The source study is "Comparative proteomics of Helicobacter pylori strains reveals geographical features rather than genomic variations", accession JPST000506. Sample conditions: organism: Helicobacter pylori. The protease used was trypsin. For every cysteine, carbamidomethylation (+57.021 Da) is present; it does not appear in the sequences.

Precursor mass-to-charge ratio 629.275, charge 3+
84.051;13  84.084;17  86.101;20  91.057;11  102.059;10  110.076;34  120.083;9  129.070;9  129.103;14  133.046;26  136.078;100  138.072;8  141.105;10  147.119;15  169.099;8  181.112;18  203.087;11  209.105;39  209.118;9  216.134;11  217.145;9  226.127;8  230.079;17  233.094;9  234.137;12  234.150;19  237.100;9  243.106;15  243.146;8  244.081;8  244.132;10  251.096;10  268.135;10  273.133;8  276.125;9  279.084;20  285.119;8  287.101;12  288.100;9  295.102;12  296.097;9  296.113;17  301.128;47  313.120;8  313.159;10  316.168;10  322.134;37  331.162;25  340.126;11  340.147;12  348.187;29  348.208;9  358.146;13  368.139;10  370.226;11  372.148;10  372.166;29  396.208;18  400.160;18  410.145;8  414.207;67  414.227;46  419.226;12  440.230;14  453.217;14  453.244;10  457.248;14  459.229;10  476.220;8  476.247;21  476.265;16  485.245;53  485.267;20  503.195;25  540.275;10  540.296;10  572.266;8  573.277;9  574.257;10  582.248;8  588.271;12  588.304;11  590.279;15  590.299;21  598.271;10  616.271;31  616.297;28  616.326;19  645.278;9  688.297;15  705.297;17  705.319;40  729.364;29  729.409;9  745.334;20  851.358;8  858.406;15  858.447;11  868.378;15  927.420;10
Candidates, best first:
  IYHAMLECYDNGANSK (99%)
Modifications: only the fixed ones
Intensity explained: 35%
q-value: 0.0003
From protein: L-serine dehydratase (sdaA, P56072)
Protein positions: 212-227
Organism: Helicobacter pylori
Residues whose order the peaks leave open: I1-H3, N14-K16
Peaks accounted for: {"348.19": "y3 +NSK", "419.23": "y4 +A", "476.25": "y5 +G", "590.30": "y6 +N", "705.32": "y7 +D", "868.38": "y8 +Y", "414.21": "b3 +IYH", "485.25": "b4 +A", "616.30": "b5 +M", "729.36": "b6 +L", "858.41": "b7 +E", "129.10": "y1-H2O", "216.13": "y2-H2O", "331.16": "y3-NH3", "688.30": "y7-NH3", "851.36": "y8-NH3", "396.21": "b3-H2O", "598.27": "b5-H2O", "582.25": "b9-H2O^2", "243.11": "internal-NGA", "316.17": "internal-AML", "372.17": "internal-YHA", "136.08": "Imm-Y"}